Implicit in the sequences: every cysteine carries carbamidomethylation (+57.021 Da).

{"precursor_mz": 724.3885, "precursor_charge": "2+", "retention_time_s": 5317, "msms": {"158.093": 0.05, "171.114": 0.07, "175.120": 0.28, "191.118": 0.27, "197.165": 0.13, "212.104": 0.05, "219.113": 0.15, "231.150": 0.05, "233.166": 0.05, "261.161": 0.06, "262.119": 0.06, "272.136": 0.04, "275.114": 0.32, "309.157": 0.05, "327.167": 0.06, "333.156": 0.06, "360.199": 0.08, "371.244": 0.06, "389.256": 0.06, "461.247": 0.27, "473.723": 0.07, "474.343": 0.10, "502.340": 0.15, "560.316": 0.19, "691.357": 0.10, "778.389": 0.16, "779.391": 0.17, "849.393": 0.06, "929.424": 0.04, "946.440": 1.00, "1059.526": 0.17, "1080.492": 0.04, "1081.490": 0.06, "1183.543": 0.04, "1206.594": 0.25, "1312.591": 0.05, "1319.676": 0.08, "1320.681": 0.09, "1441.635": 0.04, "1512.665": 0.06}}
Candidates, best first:
- KLFYE(-18.01)GVYPPPR [0.35]
Ions assigned: 175.120 [y1], 1206.594 [y10], 1059.526 [y9], 1320.681 [y11 M+1], 1319.676 [y11], 389.256 [b3], 371.244 [b3-H2O], 158.093 [y1-NH3]

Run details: Sample: Chlamydomonas reinhardtii. The peptides result from digestion with trypsin. Instrument used: Orbitrap Exploris 480.